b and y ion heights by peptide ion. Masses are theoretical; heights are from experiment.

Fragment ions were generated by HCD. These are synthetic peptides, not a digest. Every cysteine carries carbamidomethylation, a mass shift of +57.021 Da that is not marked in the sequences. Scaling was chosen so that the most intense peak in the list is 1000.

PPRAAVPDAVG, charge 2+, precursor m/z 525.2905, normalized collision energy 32
1) 175.108, 190 = y2
2) 246.145, 10 = y3
3) 247.148, 10 = b5²⁺
4) 296.682, 90 = b6²⁺
5) 345.208, 50 = b7²⁺
6) 351.214, 10 = b3
7) 402.722, 660 = b8²⁺
8) 438.240, 430 = b9²⁺
9) 458.225, 60 = y5
10) 487.775, 20 = b10²⁺
11) 493.288, 70 = b5
12) 592.357, 600 = b6
13) 804.436, 760 = b8
14) 875.473, 1000 = b9
15) 952.521, 50 = y10

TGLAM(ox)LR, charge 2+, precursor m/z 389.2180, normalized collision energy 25
1) 159.076, 300 = b2
2) 175.119, 50 = y1
3) 253.641, 20 = y4²⁺
4) 272.160, 110 = b3
5) 288.203, 60 = y2
6) 310.183, 220 = y5²⁺
7) 338.694, 40 = y6²⁺
8) 343.198, 20 = b4
9) 435.238, 200 = y3
10) 506.276, 1000 = y4
11) 619.360, 360 = y5
12) 676.381, 370 = y6

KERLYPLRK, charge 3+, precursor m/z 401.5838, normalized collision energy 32
1) 147.113, 130 = y1
2) 257.179, 270 = y4²⁺
3) 258.145, 60 = b2
4) 264.169, 40 = b4²⁺
5) 303.214, 50 = y2
6) 345.700, 30 = b5²⁺
7) 414.246, 140 = b3
8) 416.298, 170 = y3
9) 473.303, 120 = y7²⁺
10) 513.351, 1000 = y4
11) 527.330, 120 = b4
12) 528.819, 60 = b8²⁺
13) 537.825, 640 = y8²⁺
14) 676.414, 80 = y5
15) 690.393, 50 = b5
16) 789.498, 60 = y6

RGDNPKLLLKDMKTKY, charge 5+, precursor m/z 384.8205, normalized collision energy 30
1) 182.081, 260 = y1
2) 214.130, 160 = b2
3) 270.163, 20 = y4²⁺
4) 270.630, 20 = b5²⁺
5) 310.176, 160 = y2
6) 329.157, 530 = b3
7) 334.677, 120 = b6²⁺
8) 335.683, 720 = y5²⁺
9) 391.219, 490 = b7²⁺
10) 411.224, 260 = y3
11) 417.579, 1000 = b11³⁺
12) 418.249, 200 = y10³⁺
13) 443.200, 680 = b4
14) 447.761, 370 = b8²⁺
15) 457.244, 150 = y7²⁺
16) 460.948, 20 = y11³⁺
17) 461.259, 30 = b12³⁺
18) 493.299, 250 = y12³⁺
19) 503.957, 20 = b13³⁺
20) 504.303, 130 = b9²⁺
21) 513.786, 60 = y8²⁺
22) 539.319, 340 = y4
23) 568.351, 30 = b10²⁺
24) 570.328, 50 = y9²⁺
25) 625.864, 40 = b11²⁺
26) 626.870, 70 = y10²⁺
27) 668.347, 160 = b6
28) 670.359, 50 = y5
29) 690.918, 40 = y11²⁺
30) 739.444, 50 = y12²⁺
31) 781.432, 70 = b7
32) 785.386, 80 = y6
33) 894.516, 30 = b8
34) 913.481, 30 = y7

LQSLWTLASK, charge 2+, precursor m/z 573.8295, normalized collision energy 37
1) 147.113, 210 = y1
2) 234.145, 490 = y2
3) 242.150, 870 = b2
4) 305.182, 640 = y3
5) 329.182, 310 = b3
6) 418.266, 520 = y4
7) 519.314, 760 = y5
8) 628.345, 10 = b5
9) 705.393, 630 = y6
10) 818.477, 220 = y7
11) 905.509, 1000 = y8
12) 1033.568, 60 = y9

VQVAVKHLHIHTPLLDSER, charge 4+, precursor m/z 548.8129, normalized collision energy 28
1) 175.119, 96 = y1
2) 228.134, 639 = b2
3) 327.203, 120 = b3
4) 391.194, 205 = y3
5) 415.224, 458 = y7²⁺
6) 421.588, 36 = b11³⁺
7) 455.270, 96 = b12³⁺
8) 465.748, 36 = y8²⁺
9) 506.221, 434 = y4
10) 525.316, 60 = b14³⁺
11) 534.278, 84 = y9²⁺
12) 599.004, 48 = y15³⁺
13) 619.305, 482 = y5
14) 622.683, 349 = y16³⁺
15) 631.878, 120 = b11²⁺
16) 655.706, 1000 = y17³⁺
17) 659.349, 48 = y11²⁺
18) 673.378, 108 = b18³⁺
19) 682.401, 253 = b12²⁺
20) 698.392, 229 = y18³⁺
21) 715.891, 36 = y12²⁺
22) 732.389, 181 = y6
23) 784.421, 157 = y13²⁺
24) 787.470, 205 = b14²⁺
25) 829.441, 494 = y7
26) 848.468, 120 = y14²⁺
27) 898.002, 36 = y15²⁺
28) 930.489, 133 = y8
29) 1067.548, 24 = y9

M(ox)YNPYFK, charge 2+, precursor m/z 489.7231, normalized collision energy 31
1) 147.113, 420 = y1
2) 277.652, 30 = y4²⁺
3) 294.181, 660 = y2
4) 311.106, 390 = b2
5) 425.149, 200 = b3
6) 457.245, 180 = y3
7) 554.297, 1000 = y4
8) 668.340, 410 = y5
9) 831.404, 220 = y6

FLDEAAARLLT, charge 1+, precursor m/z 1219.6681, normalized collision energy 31
1) 376.187, 60 = b3
2) 502.335, 40 = y4
3) 505.229, 40 = b4
4) 573.372, 40 = y5
5) 576.266, 80 = b5
6) 644.409, 30 = y6
7) 647.304, 90 = b6
8) 715.446, 300 = y7
9) 718.341, 50 = b7
10) 844.489, 1000 = y8
11) 874.442, 260 = b8
12) 959.516, 140 = y9
13) 987.526, 100 = b9
14) 1072.600, 190 = y10
15) 1100.610, 220 = b10

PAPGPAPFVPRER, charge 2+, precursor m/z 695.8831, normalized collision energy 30
1) 169.097, 30 = b2
2) 175.119, 70 = y1
3) 323.171, 70 = b4
4) 450.756, 10 = y7²⁺
5) 491.261, 20 = b6
6) 534.801, 40 = y9²⁺
7) 557.315, 30 = y4
8) 563.312, 30 = y10²⁺
9) 611.838, 1000 = y11²⁺
10) 647.357, 120 = y12²⁺
11) 900.505, 60 = y7
12) 1068.595, 20 = y9
13) 1125.616, 20 = y10
14) 1216.647, 30 = b12
15) 1222.669, 20 = y11

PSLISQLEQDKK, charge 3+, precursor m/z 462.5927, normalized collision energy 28
1) 147.113, 333 = y1
2) 185.092, 333 = b2
3) 275.208, 667 = y2
4) 298.176, 333 = b3
5) 390.235, 167 = y3
6) 411.260, 333 = b4
7) 488.259, 333 = y8²⁺
8) 518.293, 333 = y4
9) 544.801, 500 = y9²⁺
10) 601.343, 500 = y10²⁺
11) 626.351, 333 = b6
12) 644.859, 1000 = y11²⁺
13) 647.336, 833 = y5
14) 760.420, 500 = y6
15) 975.511, 333 = y8